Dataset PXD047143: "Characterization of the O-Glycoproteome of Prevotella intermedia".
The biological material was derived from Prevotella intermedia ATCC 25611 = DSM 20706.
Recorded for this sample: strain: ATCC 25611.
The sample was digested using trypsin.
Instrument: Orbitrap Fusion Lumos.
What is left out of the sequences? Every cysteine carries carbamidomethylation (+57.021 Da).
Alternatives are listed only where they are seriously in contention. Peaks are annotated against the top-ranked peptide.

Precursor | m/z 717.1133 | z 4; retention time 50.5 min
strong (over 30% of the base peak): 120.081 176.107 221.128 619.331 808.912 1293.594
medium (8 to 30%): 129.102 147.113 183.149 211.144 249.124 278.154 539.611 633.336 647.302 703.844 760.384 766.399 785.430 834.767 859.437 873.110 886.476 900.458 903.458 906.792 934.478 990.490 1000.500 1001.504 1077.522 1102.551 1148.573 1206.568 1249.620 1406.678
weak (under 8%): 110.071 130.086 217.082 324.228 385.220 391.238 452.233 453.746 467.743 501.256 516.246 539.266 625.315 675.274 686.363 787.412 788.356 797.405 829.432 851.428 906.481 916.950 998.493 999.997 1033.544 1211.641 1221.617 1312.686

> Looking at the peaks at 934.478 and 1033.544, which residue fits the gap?
The distance between the peaks is 99.066, which fits the residue mass of valine (V), 99.068.

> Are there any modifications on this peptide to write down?
No.

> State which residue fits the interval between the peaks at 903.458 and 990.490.
Measured gap 87.032 versus residue mass 87.032: a match to serine (S).

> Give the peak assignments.
y1+ 147.113
y2+ 278.154
y3+ 391.238
y5+ 619.331
y6+ 766.399
y7+ 903.458
y7++ 452.233
y8+ 990.490
y9+ 1077.522
y9++ 539.266
y10+ 1206.568
y11+ 1293.594
y11++ 647.302
y12+ 1406.678
y12++ 703.844
y13++ 760.384
y14++ 808.912
y14+++ 539.611
y15++ 859.437
y16++ 916.950
y22+++ 834.767
y23+++ 873.110
y24+++ 906.792
b2+ 249.124
b5+ 633.336
b7+ 787.412
b8+ 934.478
b8++ 467.743
b9+ 1033.544
b10+ 1148.573
b11+ 1249.620
b11++ 625.315
y1-H2O+ 129.102
y1-NH3+ 130.086
a2+ 221.128
a8+ 906.481
PL-CO internal 183.149
PL internal 211.144
TD internal 217.082
PLL internal 324.228
DIR internal 385.220
PGFVD internal 516.246
imm H 110.071
imm F 120.081

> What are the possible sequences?
1. FTDIRPGFVDTPLLSESSHFPMLMK 99%

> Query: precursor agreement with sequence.
Since the calculated m/z is 717.1133, the error works out to 0.0 ppm.

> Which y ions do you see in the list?
y1, y2, y3, y5, y6, y7, y8, y9, y10, y11, y12, y13, y14, y15, y16, y22, y23 and y24.

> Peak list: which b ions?
b2, b5, b7, b8, b9, b10 and b11.

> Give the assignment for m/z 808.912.
mz=808.912; ion=y14++; description=the last 14 residues (PLLSESSHFPMLMK), charge 2+